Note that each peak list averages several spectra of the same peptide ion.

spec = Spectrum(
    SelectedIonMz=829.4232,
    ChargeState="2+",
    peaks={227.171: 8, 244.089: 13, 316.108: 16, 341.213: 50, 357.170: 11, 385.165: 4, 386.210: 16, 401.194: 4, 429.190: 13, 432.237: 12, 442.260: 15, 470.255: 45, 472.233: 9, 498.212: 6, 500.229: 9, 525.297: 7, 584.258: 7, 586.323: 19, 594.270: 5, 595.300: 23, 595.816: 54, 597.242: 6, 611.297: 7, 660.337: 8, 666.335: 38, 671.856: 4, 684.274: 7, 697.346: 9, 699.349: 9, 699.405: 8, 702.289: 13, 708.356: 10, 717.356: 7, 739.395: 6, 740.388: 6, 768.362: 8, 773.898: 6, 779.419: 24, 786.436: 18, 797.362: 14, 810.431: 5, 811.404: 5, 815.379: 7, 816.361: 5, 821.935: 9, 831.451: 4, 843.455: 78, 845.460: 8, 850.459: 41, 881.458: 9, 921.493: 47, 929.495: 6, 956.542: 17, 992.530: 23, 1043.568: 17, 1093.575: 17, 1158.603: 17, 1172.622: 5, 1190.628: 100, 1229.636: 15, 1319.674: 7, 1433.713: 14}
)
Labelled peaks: 316.108 b3 | 386.210 y4 | 401.194 a4 | 429.190 b4 | 470.255 y10-NH3++ | 472.233 a5 | 500.229 b5 | 586.323 y6 | 597.242 b6-H2O | 671.856 y14++ | 684.274 b7-H2O | 699.405 y7 | 702.289 b7 | 786.436 y8 | 797.362 b8-H2O | 815.379 b8 | 843.455 y9 | 956.542 y10 | 1043.568 y11 | 1158.603 y12 | 1229.636 y13
Top candidate: GEELADSIGSLSIGPGR
Est. probability: 99%
PTMs: none
Elemental formula: C69H116N20O27
Theoretical neutral mass: 1656.8319 Da
Intensity explained: 35%

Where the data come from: The sample is from Zea mays. Fragmentation technique: CID.